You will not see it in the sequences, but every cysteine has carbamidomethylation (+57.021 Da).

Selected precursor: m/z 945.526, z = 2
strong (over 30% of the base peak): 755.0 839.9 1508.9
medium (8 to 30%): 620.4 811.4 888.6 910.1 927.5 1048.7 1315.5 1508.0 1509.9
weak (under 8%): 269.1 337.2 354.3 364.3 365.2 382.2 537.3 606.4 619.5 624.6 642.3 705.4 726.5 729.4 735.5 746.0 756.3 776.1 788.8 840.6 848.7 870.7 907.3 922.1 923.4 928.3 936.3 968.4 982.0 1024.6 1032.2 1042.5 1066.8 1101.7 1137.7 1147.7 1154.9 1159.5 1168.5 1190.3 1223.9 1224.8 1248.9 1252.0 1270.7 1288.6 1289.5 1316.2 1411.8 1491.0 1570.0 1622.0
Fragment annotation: y(5) = 620.4, y(6) +D = 735.5, y(7) +I = 848.7, y(9) +SI = 1048.7, y(10) +V = 1147.7, y(11) +T = 1248.9, y(13) +PY = 1508.9, y(13)^2 = 755.0, y(14) +I = 1622.0, y(14)^2 = 811.4, y(15)^2 +G = 839.9, y(16)^2 +P = 888.6, b(4) = 382.2, b(10) = 1042.5, b(12) +ID = 1270.7, b(15) +EAV = 1570.0, y(13)-H2O = 1491.0, y(13)-H2O^2 = 746.0, b(4)-H2O = 364.3, b(7)-NH3 = 726.5, b(10)-H2O = 1024.6, b(11)-H2O = 1137.7, a(4) = 354.3, y(13) 13C = 1509.9
Candidate sequences:
1. NPGIPYTVSIIDEAVK[Label:13C(6)15N(2)]R[Label:13C(6)15N(4)], 99%
Elemental formula: C72[13C]12H138N16[15N]6O26
Calculated monoisotopic mass: 1889.0377 Da
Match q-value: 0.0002
Source protein: UDP-N-acetylmuramoylalanine--D-glutamate ligase (murD, A6QG83)
Protein positions: 78-94
Taxon: Staphylococcus aureus
Precursor neutral mass: 1889.037 Da
Order not shown by the fragments: P5-Y6, S9-I10, E13-V15, K16-R17

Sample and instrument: Sample species: Staphylococcus aureus subsp. aureus str. Newman. Recorded for this sample: strain: Newman; material: cells; medium: chemically defined medium without methionine; treatment: methionine addition after methionine deprivation; dose: 10 mM methionine. Proteolytic enzyme: trypsin. Low-resolution MS/MS; allow 0.5 m/z on fragment masses.